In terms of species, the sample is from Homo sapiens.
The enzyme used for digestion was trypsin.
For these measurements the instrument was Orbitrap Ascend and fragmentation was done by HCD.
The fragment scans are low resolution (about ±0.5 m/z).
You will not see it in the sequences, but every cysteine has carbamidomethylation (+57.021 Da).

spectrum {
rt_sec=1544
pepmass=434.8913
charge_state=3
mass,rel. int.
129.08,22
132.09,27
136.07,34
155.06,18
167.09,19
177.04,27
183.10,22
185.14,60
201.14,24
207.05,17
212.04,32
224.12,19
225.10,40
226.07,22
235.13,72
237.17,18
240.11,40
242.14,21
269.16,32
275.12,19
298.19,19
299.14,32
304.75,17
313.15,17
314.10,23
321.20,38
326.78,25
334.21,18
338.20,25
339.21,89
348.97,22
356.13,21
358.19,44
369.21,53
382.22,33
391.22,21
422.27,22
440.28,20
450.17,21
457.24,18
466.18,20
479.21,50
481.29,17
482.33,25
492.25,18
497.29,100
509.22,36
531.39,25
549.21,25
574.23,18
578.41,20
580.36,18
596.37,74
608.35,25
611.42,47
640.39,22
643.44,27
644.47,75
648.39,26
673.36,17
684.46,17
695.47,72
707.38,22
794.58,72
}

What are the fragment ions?
y1 +R[Label:13C(6)15N(4)] = 185.14, y2 +G = 242.14, y3 +P = 339.21, y4 +T = 440.28, y5 +G = 497.29, y6 +V = 596.37, y6^2 = 299.14, y7 +V = 695.47, y8 +V = 794.58, b2 +NC = 275.12, b4 +PH = 509.22, b5 +V = 608.35, b5^2 = 304.75, b6 +V = 707.38, b10^2 = 531.39, y3-H2O = 321.20, y4-H2O = 422.27

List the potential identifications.
NCPHVVVGTPGR[Label:13C(6)15N(4)] (confidence 0.99)

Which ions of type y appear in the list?
y1, y2, y3, y4, y5, y6, y7 and y8.